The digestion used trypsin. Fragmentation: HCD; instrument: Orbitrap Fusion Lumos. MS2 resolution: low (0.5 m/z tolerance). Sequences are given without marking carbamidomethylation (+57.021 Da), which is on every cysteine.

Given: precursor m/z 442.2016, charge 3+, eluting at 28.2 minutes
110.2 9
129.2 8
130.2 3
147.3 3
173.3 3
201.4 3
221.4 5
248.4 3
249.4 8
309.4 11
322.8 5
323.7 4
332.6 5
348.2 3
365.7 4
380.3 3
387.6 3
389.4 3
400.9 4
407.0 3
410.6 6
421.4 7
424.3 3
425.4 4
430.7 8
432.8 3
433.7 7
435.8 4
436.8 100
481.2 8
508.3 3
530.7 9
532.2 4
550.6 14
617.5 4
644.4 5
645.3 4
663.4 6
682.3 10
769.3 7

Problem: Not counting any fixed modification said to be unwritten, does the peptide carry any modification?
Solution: No modification to report.

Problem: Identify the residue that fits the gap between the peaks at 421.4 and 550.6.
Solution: That is a gap of 129.2, so it matches glutamate (E) (residue mass 129.0).

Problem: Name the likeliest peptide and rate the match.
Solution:
- QHVCHIEGCGK [99%]

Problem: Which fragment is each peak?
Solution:
| m/z | ion |
|---|---|
| 550.6 | y5 |
| 110.2 | immonium H |
| 530.7 | y9 2+ |
| 481.2 | y8 2+ |
| 249.4 | b2-NH3 |
| 421.4 | y4 |
| 663.4 | y6 |
| 400.9 | y7 2+ |
| 147.3 | y1 |
| 248.4 | b2-H2O |

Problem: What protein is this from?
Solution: Transcription factor Sp4 (Sp4, Q62445), residues 644 to 654.

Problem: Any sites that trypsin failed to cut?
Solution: None present.

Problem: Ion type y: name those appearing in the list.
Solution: y1, y4, y5, y6, y7, y8 and y9.

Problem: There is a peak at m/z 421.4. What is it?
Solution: It is y4 at m/z 421.4: the last 4 residues (GCGK), charge 1+.